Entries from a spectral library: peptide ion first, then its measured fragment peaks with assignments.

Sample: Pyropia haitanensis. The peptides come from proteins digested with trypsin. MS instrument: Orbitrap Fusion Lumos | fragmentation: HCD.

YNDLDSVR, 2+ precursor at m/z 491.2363
> 101.070 2
> 102.055 1
> 119.049 3
> 129.066 2
> 136.076 100 immonium Y
> 147.045 4
> 158.093 1 y1-NH3
> 175.119 12 y1
> 178.225 9
> 180.101 1
> 191.082 2
> 201.125 2 int(DL-CO)
> 229.121 2 int(DL)
> 233.092 18
> 234.099 2
> 250.119 5 a2
> 257.160 2 y2-NH3
> 261.088 10 b2-NH3
> 274.189 3 y2
> 278.114 10 b2
> 284.122 2
> 338.183 9
> 361.221 29 y3
> 376.116 7 b3-NH3
> 383.671 2
> 393.143 9 b3
> 394.152 1
> 420.991 4
> 443.196 4
> 453.212 3
> 458.238 2 y4-H2O
> 458.695 2
> 459.220 3 y4-NH3
> 461.204 10
> 462.201 2
> 476.248 42 y4
> 566.301 2
> 589.331 31 y5
> 687.312 2
> 704.076 3
> 704.357 63 y6
> 724.361 7
> 752.395 2
> 783.367 4
> 784.359 3
> 800.384 3 y7-H2O
> 801.377 20 y7-NH3
> 818.401 51 y7
> 818.752 3
> 829.371 2
> 835.406 3
> 853.398 3
> 890.633 1
ID confidence: 99%

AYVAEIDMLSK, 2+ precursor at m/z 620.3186
> 115.086 3
> 120.081 6
> 122.186 2
> 129.102 13 y1-H2O
> 136.076 56 immonium Y
> 143.081 4
> 143.118 9 int(VA-CO)
> 147.113 6 y1
> 171.112 12 int(VA)
> 173.131 3
> 175.119 5
> 178.217 18
> 200.102 8
> 201.086 5 int(AE)
> 207.113 100 a2
> 218.148 7
> 235.107 78 b2
> 235.147 4
> 263.071 5
> 263.132 5
> 271.176 17
> 271.240 4
> 300.153 6 int(VAE)
> 331.239 8
> 334.176 22 b3
> 344.156 4
> 376.156 6
> 405.209 5 b4
> 406.753 6
> 429.192 6
> 478.270 13 y4
> 480.207 5
> 481.195 6
> 481.670 5
> 484.759 5
> 529.295 9
> 545.337 9
> 576.239 7
> 593.295 13 y5
> 602.272 5
> 625.304 6
> 642.377 11
> 644.408 6
> 706.382 20 y6
> 760.397 5
> 771.422 19
> 812.504 72
> 828.385 6
> 835.422 29 y7
> 842.466 60
> 899.465 7
> 906.464 72 y8
> 941.540 59
> 1005.530 26 y9
> 1006.549 12
ID confidence: 99%

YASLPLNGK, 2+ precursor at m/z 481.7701
> 111.116 4
> 126.054 6
> 129.102 17 y1-H2O
> 130.086 17 y1-NH3
> 136.076 100 immonium Y
> 147.113 33 y1
> 155.118 5
> 169.134 29
> 173.129 10 int(SL-CO)
> 178.224 24
> 197.129 13
> 201.125 14 int(SL)
> 207.113 65 a2
> 211.144 6 int(LP)
> 235.108 27 b2
> 246.183 13
> 264.660 8 y5 2+
> 286.185 5
> 294.184 8
> 304.130 16 b3-H2O
> 318.177 20 y3
> 322.141 18 b3
> 325.190 9
> 337.198 7
> 347.233 8
> 350.184 5
> 382.214 6
> 389.224 6
> 400.218 6
> 405.182 7
> 432.750 19
> 441.234 5
> 452.252 11
> 486.233 8
> 510.300 16
> 511.286 19 y5-NH3
> 528.317 90 y5
> 601.309 11
> 615.312 15
> 641.400 11 y6
> 668.365 42
> 698.359 19
> 716.370 19
> 728.429 38 y7
> 767.437 21
> 799.469 18 y8
> 864.485 50
> 866.487 8
ID confidence: 99%

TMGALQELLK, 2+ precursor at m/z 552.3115
> 104.052 3 immonium M
> 120.081 6
> 122.368 2
> 129.101 4 y1-H2O
> 136.076 4
> 147.113 7 y1
> 154.855 3
> 157.097 71
> 159.435 3
> 169.100 3
> 169.132 5
> 178.214 12
> 185.091 3
> 197.127 6
> 205.100 72 a2
> 233.095 15 b2
> 242.149 6 int(LQ)
> 260.107 4 int(MGA)
> 260.193 4 y2
> 264.374 3
> 272.180 5
> 290.116 10 b3
> 371.195 7 int(LQE)
> 373.280 8 y3
> 466.273 4
> 467.245 4
> 484.289 6
> 499.254 7
> 502.319 5 y4
> 610.397 6
> 612.349 13
> 630.379 13 y5
> 655.288 4
> 743.473 16 y6
> 744.464 6
> 805.409 16
> 814.506 9 y7
> 871.530 100 y8
> 905.593 7
> 1002.559 5 y9
ID confidence: 99%

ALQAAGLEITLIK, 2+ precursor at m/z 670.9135
> 120.081 10
> 129.101 9 y1-H2O
> 130.087 8 y1-NH3
> 136.076 12
> 147.113 17 y1
> 157.134 60 a2
> 172.107 18 int(QA-CO)
> 178.239 42
> 185.128 30 b2
> 185.162 7
> 200.104 21 int(QA)
> 215.139 8 int(IT)
> 242.151 15 int(LQ)
> 243.133 7 int(LE)
> 260.199 18 y2
> 271.141 10 int(QAA)
> 311.137 14
> 313.188 52 b3
> 339.203 8
> 341.183 12
> 342.181 8
> 373.282 20 y3
> 384.226 29 b4
> 410.241 10
> 424.224 11
> 457.259 7
> 474.330 28 y4
> 496.272 12
> 514.281 13
> 553.271 9
> 567.316 8
> 569.849 47 y11-H2O 2+
> 585.341 8
> 587.412 26 y5
> 609.369 8
> 627.380 12
> 638.359 9
> 680.387 12
> 698.396 14
> 716.457 40 y6
> 829.541 22 y7
> 886.564 98 y8
> 957.602 81 y9
> 1028.638 100 y10
> 1139.676 23 y11-NH3
> 1156.706 20 y11
> 1157.675 17
ID confidence: 99%

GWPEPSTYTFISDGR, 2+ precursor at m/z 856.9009
> 157.097 4
> 175.119 7 y1
> 178.214 19
> 185.090 7
> 199.108 19
> 216.112 6 a2
> 227.102 25
> 232.142 19 y2
> 235.145 5
> 244.109 12 b2
> 268.129 6
> 355.144 4
> 547.283 7 y5
> 572.354 15
> 573.349 6
> 586.259 6
> 622.304 13 y11 2+
> 622.797 11
> 689.302 6
> 691.311 11
> 691.796 8
> 694.351 12 y6
> 735.334 5
> 766.336 8
> 766.819 9
> 769.310 7
> 782.322 26
> 783.312 7
> 788.332 10
> 790.812 6
> 795.396 20 y7
> 797.329 77
> 803.334 9
> 804.325 14
> 805.301 6
> 810.343 8
> 810.828 11
> 811.342 8
> 812.333 86
> 812.837 97
> 813.752 6
> 819.340 38
> 819.844 46
> 825.345 14
> 826.335 11
> 834.348 100
> 841.355 7
> 841.848 11
> 842.369 14
> 847.381 7
> 847.867 10
> 848.356 7
> 958.476 12 y8
> 1059.509 14 y9
> 1060.545 7
> 1072.523 10
> 1088.536 9
> 1146.544 17 y10
> 1198.502 5
> 1243.598 90 y11
> 1372.629 8 y12
> 1469.688 13 y13
> 1470.662 9
ID confidence: 99%